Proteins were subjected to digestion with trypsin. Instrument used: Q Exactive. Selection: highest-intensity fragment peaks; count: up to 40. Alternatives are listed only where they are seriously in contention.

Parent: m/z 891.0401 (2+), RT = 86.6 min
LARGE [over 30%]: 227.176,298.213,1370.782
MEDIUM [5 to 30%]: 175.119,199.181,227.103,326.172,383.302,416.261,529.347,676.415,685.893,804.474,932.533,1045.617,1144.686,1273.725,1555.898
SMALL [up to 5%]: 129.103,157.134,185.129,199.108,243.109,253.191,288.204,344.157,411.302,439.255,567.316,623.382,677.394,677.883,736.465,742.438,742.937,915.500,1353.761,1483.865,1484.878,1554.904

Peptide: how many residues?
Number of residues: 15.

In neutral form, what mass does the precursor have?
Using (m/z − 1.00728) × 2, the mass is 1780.066 Da.

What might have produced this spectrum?
LLALPEVLQQFIQLR
Conf.: high

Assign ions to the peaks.
175.119: y1 | 288.204: y2 | 416.261: y3 | 529.347: y4 | 676.415: y5 | 804.474: y6 | 932.533: y7 | 1045.617: y8 | 1144.686: y9 | 1273.725: y10 | 1370.782: y11 | 685.893: y11^2 | 1483.865: y12 | 742.438: y12^2 | 1554.904: y13 | 227.176: b2 | 298.213: b3 | 736.465: b7 | 915.500: y7-NH3 | 1353.761: y11-NH3 | 199.181: a2 | 157.134: internal LA-CO | 185.129: internal LA | 199.108: internal PE-CO | 227.103: internal PE | 326.172: internal PEV | 439.255: internal LPEV | 567.316: internal PEVLQ | 742.937: y12^2 13C | 1484.878: y12 13C | 1555.898: y13 13C

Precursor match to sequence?
Error in ppm: +2.6 (calculated m/z 891.0378).